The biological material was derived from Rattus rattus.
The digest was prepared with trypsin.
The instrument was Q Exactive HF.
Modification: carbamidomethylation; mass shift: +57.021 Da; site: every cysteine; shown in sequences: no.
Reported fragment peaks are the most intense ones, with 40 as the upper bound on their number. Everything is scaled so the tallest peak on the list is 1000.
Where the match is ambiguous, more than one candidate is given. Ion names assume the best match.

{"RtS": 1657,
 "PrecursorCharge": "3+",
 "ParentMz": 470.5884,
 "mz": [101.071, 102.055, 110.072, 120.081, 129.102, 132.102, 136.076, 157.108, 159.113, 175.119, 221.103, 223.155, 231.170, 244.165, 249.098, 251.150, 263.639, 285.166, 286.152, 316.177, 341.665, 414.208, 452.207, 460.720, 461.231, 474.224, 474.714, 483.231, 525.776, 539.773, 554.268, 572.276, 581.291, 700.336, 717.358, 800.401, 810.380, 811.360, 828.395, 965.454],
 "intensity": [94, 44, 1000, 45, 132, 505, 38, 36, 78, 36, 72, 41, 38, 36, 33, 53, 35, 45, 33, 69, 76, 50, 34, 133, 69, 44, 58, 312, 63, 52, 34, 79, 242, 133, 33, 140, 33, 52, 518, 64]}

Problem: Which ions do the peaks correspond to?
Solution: y1 +L at 132.102, y2 +V at 231.170, b2 +RQ at 285.166, b3 +E at 414.208, b5 +GT at 572.276, b6 +Q at 700.336, b7 +Q at 828.395, b8 +H at 965.454, b8++ at 483.231, b9++ +I at 539.773, b5-H2O at 554.268, b6-H2O++ at 341.665, b7-H2O at 810.380, b7-NH3 at 811.360, b8-H2O++ at 474.224, b8-NH3++ at 474.714, b10-H2O++ at 581.291, a7 at 800.401, HI-CO internal at 223.155, HI internal at 251.150, Imm-Q at 101.071, Imm-E at 102.055, Imm-H at 110.072

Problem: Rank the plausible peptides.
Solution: RQEGTQQHITVL
Probability correct: 99%

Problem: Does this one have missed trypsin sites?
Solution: 1; cleavage was missed after R1.

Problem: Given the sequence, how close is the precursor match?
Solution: The theoretical m/z is 470.5880, which gives an error of +0.8 ppm.

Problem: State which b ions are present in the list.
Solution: b2, b3, b5, b6, b7, b8 and b9.

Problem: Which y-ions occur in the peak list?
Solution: y1 and y2.